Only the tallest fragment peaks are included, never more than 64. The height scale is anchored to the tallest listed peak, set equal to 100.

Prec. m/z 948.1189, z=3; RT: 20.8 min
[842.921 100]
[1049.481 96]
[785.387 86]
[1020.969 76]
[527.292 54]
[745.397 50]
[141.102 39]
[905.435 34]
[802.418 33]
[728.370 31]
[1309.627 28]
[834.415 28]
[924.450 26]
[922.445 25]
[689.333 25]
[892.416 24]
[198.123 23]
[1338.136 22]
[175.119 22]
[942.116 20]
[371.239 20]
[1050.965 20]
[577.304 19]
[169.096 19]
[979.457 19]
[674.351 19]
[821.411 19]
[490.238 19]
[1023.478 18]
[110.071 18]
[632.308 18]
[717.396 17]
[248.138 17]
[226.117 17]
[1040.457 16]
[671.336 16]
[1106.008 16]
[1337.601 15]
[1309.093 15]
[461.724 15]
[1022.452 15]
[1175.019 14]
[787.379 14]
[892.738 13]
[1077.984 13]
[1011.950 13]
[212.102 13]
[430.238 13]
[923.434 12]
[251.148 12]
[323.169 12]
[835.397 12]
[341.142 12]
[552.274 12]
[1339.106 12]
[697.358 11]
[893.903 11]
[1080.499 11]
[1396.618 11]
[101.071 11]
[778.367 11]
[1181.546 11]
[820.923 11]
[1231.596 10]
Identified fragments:
101.07 → imm(Q)
110.07 → imm(H)
141.10 → a2
169.10 → b2
198.12 → internal-PQ-CO
226.12 → internal-PQ
248.14 → b3-H2O
251.15 → internal-HL
323.17 → internal-PPQ
490.24 → y11 2+
577.30 → internal-PQTHL
632.31 → b6
671.34 → y7
717.40 → a7
728.37 → y8
745.40 → b7
785.39 → y9
923.43 → b21-H2O 2+
942.12 → precursor-H2O 3+
979.46 → y11
1020.97 → b23-NH3 2+
1040.46 → y25-H2O 2+
1049.48 → y25 2+
1077.98 → b25-NH3 2+
1080.50 → y12
1106.01 → y26 2+
1231.60 → b13
1309.63 → y15
Candidate sequences:
#1 APPQTHLPSGASSGTGSASATHGGGSPPGTRG 85%
#2 APPQTHLPSGASSGTGSASATGHGGSPPGTRG 5%
Two adjacent residues could be the other way round.
Explained intensity: 50%; Bond coverage: 10 of 31; Source protein: Large proline-rich protein BAG6 (BAG6, P46379); Position in protein: 88-119; Order taken from the database: A1-P2, P3-H6, P8-S13, G14-S17, A18-A20, H22-G23, S26-G32

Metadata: Derived from Homo sapiens. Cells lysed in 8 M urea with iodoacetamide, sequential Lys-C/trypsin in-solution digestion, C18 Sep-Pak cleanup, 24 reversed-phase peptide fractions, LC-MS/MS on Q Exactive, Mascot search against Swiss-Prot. Method used for fragmentation: HCD.